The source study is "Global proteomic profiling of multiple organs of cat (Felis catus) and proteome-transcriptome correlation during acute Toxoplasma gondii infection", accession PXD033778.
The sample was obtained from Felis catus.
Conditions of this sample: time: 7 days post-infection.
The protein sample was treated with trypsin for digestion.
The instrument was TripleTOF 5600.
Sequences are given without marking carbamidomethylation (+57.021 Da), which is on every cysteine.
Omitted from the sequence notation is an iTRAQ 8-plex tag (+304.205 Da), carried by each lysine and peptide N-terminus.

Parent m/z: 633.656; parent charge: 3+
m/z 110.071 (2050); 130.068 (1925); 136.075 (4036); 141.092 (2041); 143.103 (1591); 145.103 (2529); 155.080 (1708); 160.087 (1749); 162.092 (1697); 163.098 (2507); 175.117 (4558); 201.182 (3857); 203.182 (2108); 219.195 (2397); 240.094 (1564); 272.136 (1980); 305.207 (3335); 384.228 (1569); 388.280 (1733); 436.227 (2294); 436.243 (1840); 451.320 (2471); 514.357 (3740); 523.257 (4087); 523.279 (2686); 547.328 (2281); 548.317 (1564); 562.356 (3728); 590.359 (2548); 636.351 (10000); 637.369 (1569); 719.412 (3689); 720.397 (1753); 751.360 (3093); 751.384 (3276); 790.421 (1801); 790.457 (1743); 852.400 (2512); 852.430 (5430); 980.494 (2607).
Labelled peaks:
ion	m/z
immonium Y	136.08
y1	175.12
a2	562.36
b2	590.36
b3	719.41
y6	751.38
b4	790.42
y7	852.43
y8	980.49
Candidate sequences:
1) EREAEQTAEYRGR: 99%
PTMs: only the fixed ones; Theoretical neutral mass: 1897.9549 Da; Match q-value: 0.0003; Protein match: Butyrophilin subfamily 1 member A1 (BTN1A1, A0ABI7Y2Q9); Species: Felis catus; Precursor neutral mass: 1897.946 Da